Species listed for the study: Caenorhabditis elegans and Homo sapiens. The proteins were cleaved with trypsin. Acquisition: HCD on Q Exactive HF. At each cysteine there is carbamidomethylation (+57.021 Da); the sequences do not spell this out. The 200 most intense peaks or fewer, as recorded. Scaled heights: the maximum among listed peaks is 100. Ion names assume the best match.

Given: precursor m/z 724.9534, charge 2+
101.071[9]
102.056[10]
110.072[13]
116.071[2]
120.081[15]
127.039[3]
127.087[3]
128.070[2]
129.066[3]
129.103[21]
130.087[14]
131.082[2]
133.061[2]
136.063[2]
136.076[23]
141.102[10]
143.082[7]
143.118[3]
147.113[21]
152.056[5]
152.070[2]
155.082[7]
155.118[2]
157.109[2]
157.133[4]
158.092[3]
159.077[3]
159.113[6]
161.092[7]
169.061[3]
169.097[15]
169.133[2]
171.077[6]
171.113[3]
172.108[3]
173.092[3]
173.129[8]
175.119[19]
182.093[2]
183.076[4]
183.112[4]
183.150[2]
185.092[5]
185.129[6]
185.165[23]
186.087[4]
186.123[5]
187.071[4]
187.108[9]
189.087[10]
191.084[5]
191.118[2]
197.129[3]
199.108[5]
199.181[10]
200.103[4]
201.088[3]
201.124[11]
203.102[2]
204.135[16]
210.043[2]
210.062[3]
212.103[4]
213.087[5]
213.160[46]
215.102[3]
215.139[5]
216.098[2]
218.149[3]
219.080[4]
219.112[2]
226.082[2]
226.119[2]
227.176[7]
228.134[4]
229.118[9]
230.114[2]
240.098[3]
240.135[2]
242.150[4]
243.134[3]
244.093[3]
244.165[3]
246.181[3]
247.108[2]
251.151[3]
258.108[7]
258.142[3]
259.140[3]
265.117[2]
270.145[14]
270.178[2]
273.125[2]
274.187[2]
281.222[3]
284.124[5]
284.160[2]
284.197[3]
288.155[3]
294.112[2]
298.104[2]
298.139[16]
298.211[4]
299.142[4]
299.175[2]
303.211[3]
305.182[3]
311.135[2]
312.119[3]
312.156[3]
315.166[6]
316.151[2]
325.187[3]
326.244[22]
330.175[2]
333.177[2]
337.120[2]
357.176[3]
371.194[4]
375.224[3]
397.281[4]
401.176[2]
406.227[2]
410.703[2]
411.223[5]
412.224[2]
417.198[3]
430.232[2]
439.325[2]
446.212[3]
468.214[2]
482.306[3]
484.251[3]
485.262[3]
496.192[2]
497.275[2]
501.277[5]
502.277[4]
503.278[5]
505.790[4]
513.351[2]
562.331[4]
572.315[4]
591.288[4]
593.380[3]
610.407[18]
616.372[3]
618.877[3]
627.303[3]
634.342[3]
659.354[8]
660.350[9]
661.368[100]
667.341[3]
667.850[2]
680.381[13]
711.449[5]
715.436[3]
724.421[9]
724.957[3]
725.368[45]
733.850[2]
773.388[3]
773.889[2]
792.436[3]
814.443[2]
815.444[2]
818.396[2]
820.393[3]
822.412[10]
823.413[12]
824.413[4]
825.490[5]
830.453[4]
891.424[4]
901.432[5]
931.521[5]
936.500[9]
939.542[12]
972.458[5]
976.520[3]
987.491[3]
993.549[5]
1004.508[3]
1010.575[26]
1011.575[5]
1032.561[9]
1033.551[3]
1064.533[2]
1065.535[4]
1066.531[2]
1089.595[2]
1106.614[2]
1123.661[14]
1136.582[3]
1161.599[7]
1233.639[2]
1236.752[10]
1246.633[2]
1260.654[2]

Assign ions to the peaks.
129.103	y1-H2O
130.087	y1-NH3
147.113	y1
185.165	a2
213.160	b2
298.211	int(IIA)
303.211	y2
326.244	b3
397.281	int(VIIA)
401.176	int(ANNT)
439.325	b4
497.275	y9-NH3^2
505.790	y9^2
513.351	y4
562.331	y10^2
593.380	y5-NH3
610.407	y5
618.877	y11^2
711.449	y6
724.957	precursor^2
825.490	y7
939.542	y8
993.549	y9-NH3
1010.575	y9
1011.575	y9 M+1
1106.614	y10-NH3
1123.661	y10
1236.752	y11

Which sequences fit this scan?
{"LVIIANNTPPLRK": "firm, 99%"}

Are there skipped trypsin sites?
Yes, 1: after R12.

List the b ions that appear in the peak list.
b2, b3 and b4.

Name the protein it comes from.
Large ribosomal subunit protein eL30 (rpl-30, Q9XWS4, Caenorhabditis elegans), residues 47 to 59.